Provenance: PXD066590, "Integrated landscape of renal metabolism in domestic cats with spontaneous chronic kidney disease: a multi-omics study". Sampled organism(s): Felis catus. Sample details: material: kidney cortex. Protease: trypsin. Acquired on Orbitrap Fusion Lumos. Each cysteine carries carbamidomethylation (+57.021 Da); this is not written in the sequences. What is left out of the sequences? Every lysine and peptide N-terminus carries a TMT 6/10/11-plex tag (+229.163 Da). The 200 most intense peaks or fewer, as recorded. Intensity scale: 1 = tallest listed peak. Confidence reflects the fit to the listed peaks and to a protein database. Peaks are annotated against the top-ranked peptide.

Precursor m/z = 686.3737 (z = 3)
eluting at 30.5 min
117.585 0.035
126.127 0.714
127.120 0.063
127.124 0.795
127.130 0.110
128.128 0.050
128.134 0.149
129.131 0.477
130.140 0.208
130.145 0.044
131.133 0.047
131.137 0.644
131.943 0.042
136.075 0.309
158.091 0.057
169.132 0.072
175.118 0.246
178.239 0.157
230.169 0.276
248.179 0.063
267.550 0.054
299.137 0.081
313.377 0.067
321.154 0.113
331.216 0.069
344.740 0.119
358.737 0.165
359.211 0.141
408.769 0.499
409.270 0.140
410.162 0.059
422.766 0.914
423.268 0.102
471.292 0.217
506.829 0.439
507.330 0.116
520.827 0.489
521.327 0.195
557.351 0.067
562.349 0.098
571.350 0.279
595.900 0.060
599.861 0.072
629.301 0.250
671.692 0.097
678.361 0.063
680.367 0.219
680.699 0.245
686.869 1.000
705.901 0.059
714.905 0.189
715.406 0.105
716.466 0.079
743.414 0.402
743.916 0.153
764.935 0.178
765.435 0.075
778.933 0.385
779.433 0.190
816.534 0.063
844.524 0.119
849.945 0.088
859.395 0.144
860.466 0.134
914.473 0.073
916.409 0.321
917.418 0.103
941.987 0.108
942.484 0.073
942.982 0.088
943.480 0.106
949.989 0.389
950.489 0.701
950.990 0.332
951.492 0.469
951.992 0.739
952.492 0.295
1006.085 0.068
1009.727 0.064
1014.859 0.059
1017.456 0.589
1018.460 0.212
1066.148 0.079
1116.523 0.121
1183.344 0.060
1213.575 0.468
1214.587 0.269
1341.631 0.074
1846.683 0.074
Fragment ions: 175.118 = y1 | 629.301 = y5 | 859.395 = y7 | 916.409 = y8 | 1017.456 = y9 | 1116.523 = y10 | 1213.575 = y11 | 1341.631 = y12 | 849.945 = y13(2+) | 359.211 = b1 | 716.466 = b2 | 358.737 = b2(2+) | 844.524 = b3 | 422.766 = b3(2+) | 471.292 = b4(2+) | 520.827 = b5(2+) | 571.350 = b6(2+) | 599.861 = b7(2+) | 714.905 = b9(2+) | 743.414 = b10(2+) | 778.933 = b11(2+) | 860.466 = b12(2+) | 941.987 = b13(2+) | 158.091 = y1-NH3 | 321.154 = y2-NH3 | 562.349 = b6-H2O(2+) | 705.901 = b9-H2O(2+) | 331.216 = a1 | 816.534 = a3 | 680.367 = precursor-H2O(3+) | 136.075 = imm Y | 230.169 = cleaved tag | 126.127 = reporter | 127.120 = reporter | 127.124 = reporter | 127.130 = reporter | 128.128 = reporter | 128.134 = reporter | 129.131 = reporter | 130.140 = reporter | 130.145 = reporter | 131.133 = reporter | 131.137 = reporter | 423.268 = b3(2+) iso1 | 521.327 = b5(2+) iso1 | 680.699 = precursor-H2O(3+) iso1 | 715.406 = b9(2+) iso1 | 743.916 = b10(2+) iso1 | 779.433 = b11(2+) iso1 | 917.418 = y8 iso1 | 942.484 = b13(2+) iso1 | 942.982 = b13(2+) iso2 | 943.480 = b13(2+) iso3 | 1018.460 = y9 iso1 | 1214.587 = y11 iso1
Rank 1: EKQPVTGTEGAYYR (confidence 0.99)
Modifications: only the fixed ones; Mass error: -0.1 ppm; Share of listed intensity explained: 64%; Backbone bonds with an ion: 12 of 13; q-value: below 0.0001; Protein: LIM and cysteine rich domains 1 (LMCD1, A0ABI7VXJ9); Order taken from the database: T8-E9